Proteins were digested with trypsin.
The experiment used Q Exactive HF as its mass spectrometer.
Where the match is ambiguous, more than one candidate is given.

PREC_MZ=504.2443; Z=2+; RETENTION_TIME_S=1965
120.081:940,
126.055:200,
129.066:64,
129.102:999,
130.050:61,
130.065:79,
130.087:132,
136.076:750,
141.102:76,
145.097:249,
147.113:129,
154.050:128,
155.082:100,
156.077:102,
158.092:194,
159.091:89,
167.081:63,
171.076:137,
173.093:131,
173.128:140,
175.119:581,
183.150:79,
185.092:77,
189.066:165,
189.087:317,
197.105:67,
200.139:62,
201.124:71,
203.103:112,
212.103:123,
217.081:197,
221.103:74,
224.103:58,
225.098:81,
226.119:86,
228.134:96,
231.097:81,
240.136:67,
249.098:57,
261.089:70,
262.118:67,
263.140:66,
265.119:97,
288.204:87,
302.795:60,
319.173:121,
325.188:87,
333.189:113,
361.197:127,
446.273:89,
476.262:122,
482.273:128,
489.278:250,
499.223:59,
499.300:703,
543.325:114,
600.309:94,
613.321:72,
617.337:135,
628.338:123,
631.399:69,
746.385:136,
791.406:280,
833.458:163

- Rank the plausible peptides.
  {"SEYEPNLR": 0.99}

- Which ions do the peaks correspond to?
  136.08 Imm-Y, 499.30 y4, 175.12 y1, 189.09 a2, 791.41 y6, 217.08 b2, 158.09 y1-NH3, 482.27 y4-NH3, 628.34 y5, 288.20 y2, 325.19 int(PNL)